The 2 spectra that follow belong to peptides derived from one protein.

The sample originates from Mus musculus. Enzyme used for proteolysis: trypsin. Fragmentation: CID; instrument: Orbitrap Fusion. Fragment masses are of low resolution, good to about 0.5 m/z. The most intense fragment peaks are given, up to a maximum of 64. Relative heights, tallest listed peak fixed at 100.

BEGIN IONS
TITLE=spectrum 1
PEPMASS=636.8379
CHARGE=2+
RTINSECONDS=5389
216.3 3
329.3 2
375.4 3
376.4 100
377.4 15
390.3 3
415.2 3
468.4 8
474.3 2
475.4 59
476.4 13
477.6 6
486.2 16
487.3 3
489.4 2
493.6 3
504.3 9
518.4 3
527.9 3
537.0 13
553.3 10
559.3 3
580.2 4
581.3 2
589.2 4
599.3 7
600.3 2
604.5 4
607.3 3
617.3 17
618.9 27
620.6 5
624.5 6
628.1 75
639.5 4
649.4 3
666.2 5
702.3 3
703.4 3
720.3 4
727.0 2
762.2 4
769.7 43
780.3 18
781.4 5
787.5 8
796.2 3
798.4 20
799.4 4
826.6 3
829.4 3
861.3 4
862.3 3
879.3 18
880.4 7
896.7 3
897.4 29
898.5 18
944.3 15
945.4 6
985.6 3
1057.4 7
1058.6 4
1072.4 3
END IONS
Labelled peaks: 376.4 (y1 +K[+229.1629]); 475.4 (y2 +V); 769.7 (y4 +MY); 898.5 (y5 +E); 985.6 (y6 +S); 537.0 (y7++ +S); 504.3 (b5); 798.4 (b7 +MY); 897.4 (b8 +V); 486.2 (b5-H2O); 617.3 (b6-H2O); 780.3 (b7-H2O); 879.3 (b8-H2O); 607.3 (a6); 628.1 (precursor-H2O++); 377.4 (y1 iso1); 476.4 (y2 iso1); 487.3 (b5-H2O iso1); 781.4 (b7-H2O iso1); 799.4 (b7 iso1); 880.4 (b8-H2O iso1)
Proposed peptide: SLSSEMYVK[+229.1629]
ID confidence: confident
Lower-ranked matches: -

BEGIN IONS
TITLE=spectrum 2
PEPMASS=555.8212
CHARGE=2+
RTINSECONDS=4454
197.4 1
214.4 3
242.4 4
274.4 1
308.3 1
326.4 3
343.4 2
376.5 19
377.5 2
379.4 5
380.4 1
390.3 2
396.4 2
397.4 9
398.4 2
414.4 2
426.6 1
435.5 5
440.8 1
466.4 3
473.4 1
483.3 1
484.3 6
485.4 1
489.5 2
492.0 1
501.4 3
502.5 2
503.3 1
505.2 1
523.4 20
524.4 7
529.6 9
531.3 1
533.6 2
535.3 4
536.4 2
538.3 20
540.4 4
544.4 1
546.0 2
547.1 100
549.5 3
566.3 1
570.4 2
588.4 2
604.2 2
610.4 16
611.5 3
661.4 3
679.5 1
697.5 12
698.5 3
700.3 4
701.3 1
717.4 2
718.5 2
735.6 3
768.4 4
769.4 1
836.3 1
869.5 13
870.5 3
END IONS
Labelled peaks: 376.5 (y1 +K[+229.1629]); 523.4 (y2 +F); 610.4 (y3 +S); 697.5 (y4 +S); 768.4 (y5 +A); 869.5 (y6 +T); 435.5 (y6++); 242.4 (b2 +QI); 501.4 (b5 +TAS); 588.4 (b6 +S); 735.6 (b7 +F); 326.4 (b3-NH3); 397.4 (b4-NH3); 484.3 (b5-NH3); 570.4 (b6-H2O); 547.1 (precursor-H2O++); 377.5 (y1 iso1); 398.4 (b4-NH3 iso1); 485.4 (b5-NH3 iso1); 524.4 (y2 iso1); 611.5 (y3 iso1); 698.5 (y4 iso1); 769.4 (y5 iso1); 870.5 (y6 iso1)
Proposed peptide: QITASSFK[+229.1629]
ID confidence: confident
Lower-ranked matches: -

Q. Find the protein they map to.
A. Coagulation factor V (F5, O88783).